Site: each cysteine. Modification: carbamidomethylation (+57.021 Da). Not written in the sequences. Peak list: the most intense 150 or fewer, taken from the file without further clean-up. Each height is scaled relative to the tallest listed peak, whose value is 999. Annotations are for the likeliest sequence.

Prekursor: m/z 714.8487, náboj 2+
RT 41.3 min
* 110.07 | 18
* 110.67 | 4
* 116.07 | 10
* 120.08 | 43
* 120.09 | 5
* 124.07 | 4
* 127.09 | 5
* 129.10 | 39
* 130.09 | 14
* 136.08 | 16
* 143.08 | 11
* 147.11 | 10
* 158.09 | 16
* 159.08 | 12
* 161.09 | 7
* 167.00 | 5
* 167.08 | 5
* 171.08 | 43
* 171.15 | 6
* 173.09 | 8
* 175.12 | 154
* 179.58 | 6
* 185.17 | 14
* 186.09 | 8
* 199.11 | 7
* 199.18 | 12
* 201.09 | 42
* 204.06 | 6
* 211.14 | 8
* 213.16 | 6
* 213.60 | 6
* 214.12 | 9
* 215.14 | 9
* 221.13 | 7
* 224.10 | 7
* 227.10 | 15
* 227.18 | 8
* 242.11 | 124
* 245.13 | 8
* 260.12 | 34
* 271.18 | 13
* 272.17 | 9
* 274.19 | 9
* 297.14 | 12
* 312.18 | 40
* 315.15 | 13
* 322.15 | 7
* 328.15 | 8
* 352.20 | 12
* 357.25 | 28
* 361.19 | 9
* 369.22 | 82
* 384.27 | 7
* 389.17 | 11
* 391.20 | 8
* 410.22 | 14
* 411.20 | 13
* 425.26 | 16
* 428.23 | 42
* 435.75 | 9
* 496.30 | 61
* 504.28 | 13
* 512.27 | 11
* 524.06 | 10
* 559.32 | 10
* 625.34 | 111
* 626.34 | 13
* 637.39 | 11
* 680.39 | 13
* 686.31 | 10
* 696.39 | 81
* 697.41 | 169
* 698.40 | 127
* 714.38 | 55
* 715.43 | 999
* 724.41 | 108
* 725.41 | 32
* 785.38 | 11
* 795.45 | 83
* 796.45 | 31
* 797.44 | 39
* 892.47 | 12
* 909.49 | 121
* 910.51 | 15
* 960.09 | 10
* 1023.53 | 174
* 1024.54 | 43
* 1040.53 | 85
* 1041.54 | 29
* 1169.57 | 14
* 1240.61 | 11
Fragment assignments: 110.07 (imm H), 158.09 (y1-NH3), 161.09 (a2), 171.08 (b2-H2O), 173.09 (TA internal), 175.12 (y1), 186.09 (NA internal), 201.09 (AE internal), 242.11 (b3-H2O), 260.12 (b3), 312.18 (y2), 389.17 (b4), 425.26 (y3), 496.30 (y4), 625.34 (y5), 626.34 (y5 M+1), 724.41 (y6), 725.41 (y6 M+1), 795.45 (y7), 796.45 (y7 M+1), 892.47 (y8-NH3), 909.49 (y8), 1040.53 (y9), 1169.57 (y10), 1240.61 (y11)
Best hit: STAEMNAVEAIHR
Conf.: 0.99
Not ruled out: none
Mods: none
Molecular formula: C58H97N19O21S
Error: +0.1 ppm
Organism: Homo sapiens
Neutral mass: 1427.683 Da
Probably co-isolated: TGTFPETPMVPPR (2+, m/z 715.36): 159.08 (b2), 272.17 (y2), 369.22 (y3), 696.39 (y6), 797.44 (y7), 1023.53 (y9)

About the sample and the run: The sample was sourced from Homo sapiens. Spectra were acquired by HCD fragmentation.